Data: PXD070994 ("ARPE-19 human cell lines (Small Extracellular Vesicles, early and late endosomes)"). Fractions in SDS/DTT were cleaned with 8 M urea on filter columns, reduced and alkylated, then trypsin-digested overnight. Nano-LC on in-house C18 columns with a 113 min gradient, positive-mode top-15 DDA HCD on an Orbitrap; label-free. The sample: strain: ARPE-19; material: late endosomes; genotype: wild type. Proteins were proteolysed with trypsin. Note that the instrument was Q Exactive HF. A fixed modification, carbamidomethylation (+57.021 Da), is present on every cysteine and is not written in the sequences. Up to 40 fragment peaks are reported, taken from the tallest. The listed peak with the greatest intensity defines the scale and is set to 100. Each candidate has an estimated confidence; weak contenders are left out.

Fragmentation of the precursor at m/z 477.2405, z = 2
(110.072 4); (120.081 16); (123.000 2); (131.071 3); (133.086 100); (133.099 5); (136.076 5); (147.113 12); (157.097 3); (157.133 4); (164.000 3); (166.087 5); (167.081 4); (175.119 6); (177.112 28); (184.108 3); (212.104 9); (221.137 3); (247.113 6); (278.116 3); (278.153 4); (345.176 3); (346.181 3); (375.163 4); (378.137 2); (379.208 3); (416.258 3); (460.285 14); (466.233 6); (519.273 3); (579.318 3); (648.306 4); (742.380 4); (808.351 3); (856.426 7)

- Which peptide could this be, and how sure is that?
  PNYLSTMK, probability 0.99

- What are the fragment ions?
  y1: 147.11
y2: 278.15
y4: 466.23
y5: 579.32
y6: 742.38
y7: 856.43
b2: 212.10
b3: 375.16
a2: 184.11
Y immonium: 136.08

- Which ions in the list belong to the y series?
  y1, y2, y4, y5, y6 and y7.

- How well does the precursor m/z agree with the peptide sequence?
  The m/z should be 477.2417 in theory, so the error is -2.5 ppm.

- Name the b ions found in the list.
  b2 and b3.